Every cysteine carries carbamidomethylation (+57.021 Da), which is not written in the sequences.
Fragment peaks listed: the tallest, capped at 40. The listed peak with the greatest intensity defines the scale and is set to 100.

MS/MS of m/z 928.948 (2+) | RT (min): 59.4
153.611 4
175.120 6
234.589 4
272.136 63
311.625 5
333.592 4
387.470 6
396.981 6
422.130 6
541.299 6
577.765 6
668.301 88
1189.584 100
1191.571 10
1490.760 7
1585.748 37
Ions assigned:
y1: 175.120
b2: 272.136
b6: 668.301
y10: 1189.584
b11: 1191.571
y14: 1585.748
Matches:
#1 RDPPSDPSPLEAEYQR (0.90)
PTMs: none | Formula: C79H121N23O29 | Theoretical neutral mass: 1855.8701 Da | Share of listed intensity explained: 85% | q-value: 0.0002 | Organism: Mus musculus | Observed mass: 1855.881 Da | Residues whose order the peaks leave open: R1-D2, P3-D6, P7-E11, A12-Q15

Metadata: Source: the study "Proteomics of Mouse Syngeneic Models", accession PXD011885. The sample analysed here came from Mus musculus. Recorded for this sample: strain: A20; tumor type: B cell lymphoma; extract: membrane-enriched fraction. Proteins were proteolysed with trypsin. Spectra from Q Exactive, fragmentation method HCD.